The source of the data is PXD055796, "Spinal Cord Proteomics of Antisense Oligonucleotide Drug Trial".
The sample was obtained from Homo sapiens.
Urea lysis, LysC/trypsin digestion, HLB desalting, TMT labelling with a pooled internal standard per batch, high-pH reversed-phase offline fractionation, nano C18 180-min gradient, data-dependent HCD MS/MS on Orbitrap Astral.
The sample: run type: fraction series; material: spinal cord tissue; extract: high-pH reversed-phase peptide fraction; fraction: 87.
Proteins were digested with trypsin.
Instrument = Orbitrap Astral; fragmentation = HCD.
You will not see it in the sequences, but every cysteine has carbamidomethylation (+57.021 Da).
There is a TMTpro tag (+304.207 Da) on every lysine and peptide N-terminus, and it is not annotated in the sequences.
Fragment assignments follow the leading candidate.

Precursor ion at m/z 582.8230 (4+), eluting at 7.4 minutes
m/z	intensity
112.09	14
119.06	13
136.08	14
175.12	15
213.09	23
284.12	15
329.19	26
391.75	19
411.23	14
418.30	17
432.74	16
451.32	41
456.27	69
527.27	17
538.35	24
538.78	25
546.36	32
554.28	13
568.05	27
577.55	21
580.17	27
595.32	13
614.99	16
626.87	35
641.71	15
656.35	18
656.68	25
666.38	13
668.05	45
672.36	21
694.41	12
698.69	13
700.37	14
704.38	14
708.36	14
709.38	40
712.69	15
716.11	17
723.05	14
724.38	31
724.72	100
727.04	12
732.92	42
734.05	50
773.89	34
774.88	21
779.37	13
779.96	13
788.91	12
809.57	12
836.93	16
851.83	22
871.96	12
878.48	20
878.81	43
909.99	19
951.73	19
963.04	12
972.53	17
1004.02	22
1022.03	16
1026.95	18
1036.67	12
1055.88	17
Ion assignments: 112.09 (imm R-NH3); 175.12 (y1); 329.19 (y3); 391.75 (y7^2+); 432.74 (b5^2+); 456.27 (y8^2+); 538.78 (b7^2+); 554.28 (internal PDLID); 595.32 (b8^2+); 626.87 (y11^2+); 656.35 (y17^3+); 656.68 (y17^3+ isotope); 700.37 (b10-H2O^2+); 708.36 (b4); 709.38 (b10^2+); 732.92 (y13^2+); 773.89 (b11^2+); 909.99 (y16-NH3^2+)
Sequence: GMTNRPDLIDEALLRPGR - near certain, 99%
Modifications: only the fixed ones
Elemental formula: C93[13C]7H171N29[15N]2O30S
Precursor mass error: -3.2 ppm
Intensity explained: 31%
Bonds covered: 9 of 17
Organism: Homo sapiens
Observed mass: 2327.263 Da
Peptide ends: one end was not made by the enzyme
Residues whose order the peaks leave open: M2-N4, P6-D7, I9-D10, A12-R15, P16-G17